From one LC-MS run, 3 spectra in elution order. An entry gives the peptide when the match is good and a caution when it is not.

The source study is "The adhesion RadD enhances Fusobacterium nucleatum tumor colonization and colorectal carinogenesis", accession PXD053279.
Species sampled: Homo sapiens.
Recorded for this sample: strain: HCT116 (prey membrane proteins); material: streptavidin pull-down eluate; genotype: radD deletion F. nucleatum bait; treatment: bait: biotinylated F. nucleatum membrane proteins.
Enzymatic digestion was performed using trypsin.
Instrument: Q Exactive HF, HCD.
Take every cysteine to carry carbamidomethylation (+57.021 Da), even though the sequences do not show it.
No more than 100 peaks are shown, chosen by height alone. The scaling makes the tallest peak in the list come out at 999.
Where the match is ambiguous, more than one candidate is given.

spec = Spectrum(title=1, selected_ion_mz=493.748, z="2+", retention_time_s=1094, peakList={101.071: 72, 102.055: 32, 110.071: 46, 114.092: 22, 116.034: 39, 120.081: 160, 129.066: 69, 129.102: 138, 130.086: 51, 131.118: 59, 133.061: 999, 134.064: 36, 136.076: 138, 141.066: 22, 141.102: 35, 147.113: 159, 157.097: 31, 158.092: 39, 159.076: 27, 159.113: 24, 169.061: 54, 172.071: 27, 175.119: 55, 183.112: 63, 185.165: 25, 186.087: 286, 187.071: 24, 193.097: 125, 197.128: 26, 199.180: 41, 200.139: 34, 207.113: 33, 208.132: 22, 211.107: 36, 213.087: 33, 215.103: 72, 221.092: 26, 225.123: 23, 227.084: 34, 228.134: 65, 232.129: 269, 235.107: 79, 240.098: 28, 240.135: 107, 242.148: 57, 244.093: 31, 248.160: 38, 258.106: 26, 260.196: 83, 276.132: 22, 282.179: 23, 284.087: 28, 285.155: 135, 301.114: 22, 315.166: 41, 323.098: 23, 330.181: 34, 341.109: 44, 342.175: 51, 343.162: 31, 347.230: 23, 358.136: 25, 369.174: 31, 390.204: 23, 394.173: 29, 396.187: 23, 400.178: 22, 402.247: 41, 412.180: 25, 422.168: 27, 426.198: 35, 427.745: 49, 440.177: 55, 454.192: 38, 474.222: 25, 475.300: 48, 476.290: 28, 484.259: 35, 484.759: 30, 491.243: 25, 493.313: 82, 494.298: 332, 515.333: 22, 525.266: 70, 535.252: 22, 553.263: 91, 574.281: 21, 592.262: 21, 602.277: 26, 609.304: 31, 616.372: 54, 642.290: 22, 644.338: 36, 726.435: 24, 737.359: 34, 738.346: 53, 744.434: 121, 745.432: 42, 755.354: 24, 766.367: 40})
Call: no confident match
Precursor neutral mass: 985.481 Da

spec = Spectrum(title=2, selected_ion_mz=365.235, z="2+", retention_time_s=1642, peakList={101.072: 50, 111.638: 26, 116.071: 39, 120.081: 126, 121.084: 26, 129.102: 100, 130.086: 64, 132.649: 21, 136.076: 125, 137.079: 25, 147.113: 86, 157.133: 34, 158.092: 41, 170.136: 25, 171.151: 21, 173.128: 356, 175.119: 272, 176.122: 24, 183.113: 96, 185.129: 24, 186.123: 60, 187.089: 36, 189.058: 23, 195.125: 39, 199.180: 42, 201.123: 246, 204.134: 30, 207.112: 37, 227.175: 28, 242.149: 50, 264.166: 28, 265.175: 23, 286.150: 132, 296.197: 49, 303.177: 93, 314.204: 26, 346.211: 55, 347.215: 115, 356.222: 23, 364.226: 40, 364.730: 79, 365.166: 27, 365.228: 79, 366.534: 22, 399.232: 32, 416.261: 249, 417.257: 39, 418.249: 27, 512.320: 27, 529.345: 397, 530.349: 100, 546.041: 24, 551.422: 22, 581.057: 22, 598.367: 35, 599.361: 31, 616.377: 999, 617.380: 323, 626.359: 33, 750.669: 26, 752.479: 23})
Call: none found
Precursor neutral mass: 728.455 Da

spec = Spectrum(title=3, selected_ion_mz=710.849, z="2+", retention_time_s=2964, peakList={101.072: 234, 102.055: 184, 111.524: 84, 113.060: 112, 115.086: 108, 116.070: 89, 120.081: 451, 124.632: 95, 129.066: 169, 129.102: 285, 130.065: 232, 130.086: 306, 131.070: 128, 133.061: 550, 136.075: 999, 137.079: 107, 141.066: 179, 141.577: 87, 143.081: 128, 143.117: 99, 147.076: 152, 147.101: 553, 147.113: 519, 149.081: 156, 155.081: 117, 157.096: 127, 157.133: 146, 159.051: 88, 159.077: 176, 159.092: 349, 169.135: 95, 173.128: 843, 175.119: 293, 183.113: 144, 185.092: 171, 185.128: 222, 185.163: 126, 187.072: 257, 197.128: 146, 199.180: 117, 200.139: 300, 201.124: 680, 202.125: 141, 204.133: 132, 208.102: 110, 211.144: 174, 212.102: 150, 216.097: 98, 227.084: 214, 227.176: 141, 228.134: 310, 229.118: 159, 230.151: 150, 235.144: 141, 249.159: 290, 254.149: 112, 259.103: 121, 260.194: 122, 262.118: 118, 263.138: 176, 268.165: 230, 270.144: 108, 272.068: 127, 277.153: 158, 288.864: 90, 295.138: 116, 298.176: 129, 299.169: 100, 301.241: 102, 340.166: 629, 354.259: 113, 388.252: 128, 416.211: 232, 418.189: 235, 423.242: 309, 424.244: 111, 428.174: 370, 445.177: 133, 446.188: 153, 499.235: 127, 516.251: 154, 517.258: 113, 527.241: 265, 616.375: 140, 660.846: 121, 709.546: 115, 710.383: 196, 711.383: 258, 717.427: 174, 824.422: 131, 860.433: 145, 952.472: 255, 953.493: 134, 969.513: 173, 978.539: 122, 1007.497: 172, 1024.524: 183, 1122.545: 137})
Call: unknown
Precursor neutral mass: 1419.683 Da